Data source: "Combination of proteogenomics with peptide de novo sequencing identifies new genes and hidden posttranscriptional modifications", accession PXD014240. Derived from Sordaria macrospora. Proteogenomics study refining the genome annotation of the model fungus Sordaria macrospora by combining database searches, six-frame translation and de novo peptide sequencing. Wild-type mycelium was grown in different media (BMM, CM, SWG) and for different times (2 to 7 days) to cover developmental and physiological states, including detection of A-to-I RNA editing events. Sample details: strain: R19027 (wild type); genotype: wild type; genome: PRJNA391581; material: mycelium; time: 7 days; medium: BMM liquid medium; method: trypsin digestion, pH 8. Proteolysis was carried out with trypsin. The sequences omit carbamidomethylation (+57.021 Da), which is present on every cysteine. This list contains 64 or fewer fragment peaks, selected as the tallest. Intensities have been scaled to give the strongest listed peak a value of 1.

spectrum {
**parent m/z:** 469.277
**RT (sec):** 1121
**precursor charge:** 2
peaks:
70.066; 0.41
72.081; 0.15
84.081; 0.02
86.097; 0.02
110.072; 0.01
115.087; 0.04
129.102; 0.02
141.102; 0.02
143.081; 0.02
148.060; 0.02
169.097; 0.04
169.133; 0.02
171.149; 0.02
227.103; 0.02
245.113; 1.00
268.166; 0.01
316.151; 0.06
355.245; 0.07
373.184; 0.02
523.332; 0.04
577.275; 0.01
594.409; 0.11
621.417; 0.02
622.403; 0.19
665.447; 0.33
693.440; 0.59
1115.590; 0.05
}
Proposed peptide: VVRPAVAPE
Confidence in the match: very strong
Elemental formula: C42H72N12O12 | Calculated mass: 936.5393 Da | Share of listed intensity explained: 93% | Bonds covered: 5 of 8 | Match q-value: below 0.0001 | Species: Sordaria macrospora | Order not fixed by the main ion series: V1-R3, P4-A5
Assignments: 70.066 imm P | 72.081 imm V | 141.102 internal PA-28 | 148.060 y1 | 169.097 internal PA | 171.149 a2 | 227.103 y2-18 | 245.113 y2 | 268.166 internal PAV | 316.151 y3 | 355.245 b3 | 523.332 b5 | 594.409 a6 | 622.403 b6 | 665.447 a7 | 693.440 b7